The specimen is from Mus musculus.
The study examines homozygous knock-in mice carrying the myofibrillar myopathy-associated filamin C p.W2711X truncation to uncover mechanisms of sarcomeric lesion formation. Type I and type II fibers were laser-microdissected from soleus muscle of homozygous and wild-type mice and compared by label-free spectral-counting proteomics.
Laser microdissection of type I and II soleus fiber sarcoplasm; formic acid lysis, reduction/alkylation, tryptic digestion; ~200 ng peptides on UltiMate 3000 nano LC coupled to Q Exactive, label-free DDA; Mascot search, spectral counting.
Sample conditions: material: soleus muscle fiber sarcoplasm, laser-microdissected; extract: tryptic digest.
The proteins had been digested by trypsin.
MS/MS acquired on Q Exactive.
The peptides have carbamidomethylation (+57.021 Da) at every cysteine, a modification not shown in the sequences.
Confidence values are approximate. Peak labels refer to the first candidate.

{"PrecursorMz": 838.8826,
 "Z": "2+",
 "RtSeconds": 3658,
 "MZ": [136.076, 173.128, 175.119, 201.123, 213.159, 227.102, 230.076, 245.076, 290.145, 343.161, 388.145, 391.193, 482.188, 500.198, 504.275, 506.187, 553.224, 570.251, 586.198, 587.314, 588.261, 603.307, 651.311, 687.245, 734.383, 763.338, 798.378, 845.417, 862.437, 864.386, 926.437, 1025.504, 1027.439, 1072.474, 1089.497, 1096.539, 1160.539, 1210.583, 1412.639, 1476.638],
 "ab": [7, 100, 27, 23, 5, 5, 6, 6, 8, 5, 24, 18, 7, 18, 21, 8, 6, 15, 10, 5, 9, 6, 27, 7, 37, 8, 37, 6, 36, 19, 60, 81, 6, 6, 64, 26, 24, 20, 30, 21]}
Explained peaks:
| m/z | ion |
|---|---|
| 175.119 | y1 |
| 290.145 | y2 |
| 391.193 | y3 |
| 504.275 | y4 |
| 651.311 | y5 |
| 798.378 | y6 |
| 926.437 | y7 |
| 1089.497 | y8 |
| 1160.539 | y9 |
| 1476.638 | y12 |
| 201.123 | b2 |
| 588.261 | b6 |
| 587.314 | y5-64 |
| 734.383 | y6-64 |
| 862.437 | y7-64 |
| 1025.504 | y8-64 |
| 1072.474 | y8-17 |
| 1096.539 | y9-64 |
| 1210.583 | y10-64 |
| 1412.639 | y12-64 |
| 500.198 | b5-17 |
| 570.251 | b6-18 |
| 173.128 | a2 |
| 230.076 | int. DN |
| 388.145 | int. SDNA |
| 136.076 | imm Y |
Top hit: SISDNAYQFM[+15.9949]LTDR
Estimated confidence: firm
Modified residues: oxidation on M10
Error: -0.3 ppm
Share of listed intensity explained: 88%
Backbone bonds with an ion: 10 of 13
Observed mass: 1675.751 Da
Specificity: one end was not made by the enzyme
Order not shown by the fragments: S1-I2, S3-N5